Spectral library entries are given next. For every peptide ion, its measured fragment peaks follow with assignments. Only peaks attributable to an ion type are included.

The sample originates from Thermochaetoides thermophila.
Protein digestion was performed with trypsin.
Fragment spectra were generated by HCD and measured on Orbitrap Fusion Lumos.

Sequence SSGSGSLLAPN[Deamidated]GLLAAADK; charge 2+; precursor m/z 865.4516
232.091[4] (b3),258.143[6] (int GSL),270.108[5] (int PN[Deamidated]G),
333.176[6] (y3),358.135[5] (b5-H2O),383.193[7] (int PN[Deamidated]GL),
404.214[10] (y4),445.168[6] (b6-H2O),475.250[15] (y5),
496.276[5] (int PN[Deamidated]GLL),558.252[9] (b7-H2O),567.315[9] (int PN[Deamidated]GLLA),
588.333[9] (y6),671.333[9] (b8-H2O),742.373[5] (b9-H2O),
758.440[18] (y8),873.467[20] (y9),952.513[9] (y10-H2O),
970.519[100] (y10),1041.556[27] (y11),1154.643[19] (y12)
Probability: 99%

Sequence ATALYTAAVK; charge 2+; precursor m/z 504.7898
185.128[6] (int AL),226.119[59] (b3-H2O),244.129[17] (b3),
246.181[9] (y2),249.160[3] (int LY-CO),265.118[2] (int YT),
277.155[2] (int LY),286.176[3] (int TAL),317.219[10] (y3),
318.145[4] (int YTA-H2O),326.687[2] (y6++),329.218[6] (a4),
336.156[4] (int YTA),339.203[2] (b4-H2O),343.198[5] (int TAAV),
348.192[1] (int ALY),357.214[5] (b4),374.224[2] (y7-H2O++),
383.229[3] (y7++),388.256[12] (y4),407.193[11] (int YTAA),
449.239[3] (int TALY),489.303[31] (y5),492.282[3] (a5),
495.784[6] (precursor-H2O++),502.266[5] (b5-H2O),520.276[7] (b5),
634.356[5] (y6-H2O),652.366[100] (y6),674.351[1] (b7-H2O),
747.441[2] (y7-H2O),765.450[60] (y7),818.477[2] (y8-H2O),
836.487[84] (y8),919.523[1] (y9-H2O),937.532[4] (y9)
Probability: 99%